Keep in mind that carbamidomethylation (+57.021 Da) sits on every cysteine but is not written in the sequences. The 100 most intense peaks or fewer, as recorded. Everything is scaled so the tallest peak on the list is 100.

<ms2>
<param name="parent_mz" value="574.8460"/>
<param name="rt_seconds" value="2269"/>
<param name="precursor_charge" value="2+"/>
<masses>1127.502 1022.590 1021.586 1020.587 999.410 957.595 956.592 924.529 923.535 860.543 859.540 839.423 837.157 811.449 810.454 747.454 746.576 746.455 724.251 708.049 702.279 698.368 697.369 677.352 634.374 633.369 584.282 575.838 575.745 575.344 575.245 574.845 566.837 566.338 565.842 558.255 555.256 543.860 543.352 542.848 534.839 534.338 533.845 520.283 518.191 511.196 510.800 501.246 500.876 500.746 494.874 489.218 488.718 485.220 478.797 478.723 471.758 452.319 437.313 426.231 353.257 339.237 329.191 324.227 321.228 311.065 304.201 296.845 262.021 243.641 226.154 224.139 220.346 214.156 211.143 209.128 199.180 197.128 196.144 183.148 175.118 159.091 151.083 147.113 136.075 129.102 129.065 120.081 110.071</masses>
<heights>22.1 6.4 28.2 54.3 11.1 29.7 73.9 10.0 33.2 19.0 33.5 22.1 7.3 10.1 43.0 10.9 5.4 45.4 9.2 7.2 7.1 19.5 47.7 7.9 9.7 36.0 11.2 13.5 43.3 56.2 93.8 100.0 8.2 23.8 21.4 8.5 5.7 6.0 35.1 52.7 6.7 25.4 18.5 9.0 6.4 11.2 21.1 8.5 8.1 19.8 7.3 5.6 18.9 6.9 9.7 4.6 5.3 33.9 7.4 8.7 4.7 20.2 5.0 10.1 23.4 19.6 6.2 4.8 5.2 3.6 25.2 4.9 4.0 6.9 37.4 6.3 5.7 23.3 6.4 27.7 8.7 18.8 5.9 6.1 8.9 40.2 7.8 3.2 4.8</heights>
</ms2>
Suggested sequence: KPLILVYM[+15.9949]R (99%)
Molecular formula: C54H93N13O12S | Error: -1.1 ppm | Explained intensity: 59% | Species: Homo sapiens | Precursor neutral mass: 1147.677 Da
Peak assignments: imm Y 136.08, y1 175.12, b2-NH3 209.13, b2 226.15, b3-H2O 321.23, b6-NH3 2+ 324.23, b3 339.24, PLIL internal 437.31, b4 452.32, y8-CH4SO 2+ 478.80, y3 485.22, y8 2+ 510.80, y4-CH4SO 520.28, precursor-CH4SO 2+ 542.85, precursor-CH4SO 2+ 13C 543.35, precursor-H2O 2+ 565.84, precursor-NH3 2+ 566.34, precursor-NH3 2+ 13C 566.84, precursor 2+ 574.85, precursor 2+ 13C 575.34, y4 584.28, y5-CH4SO 633.37, y5-CH4SO 13C 634.37, y5 697.37, y5 13C 698.37, y6-CH4SO 746.46, y6-CH4SO 13C 747.45, y6 810.45, y7-CH4SO 859.54, y7-CH4SO 13C 860.54, y7 923.54, y8-CH4SO 956.59, y8-CH4SO 13C 957.60, y8 1020.59, y8 13C 1021.59, y8 13C2 1022.59

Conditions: Sample origin: Homo sapiens. The digesting enzyme was trypsin. Fragmented by HCD.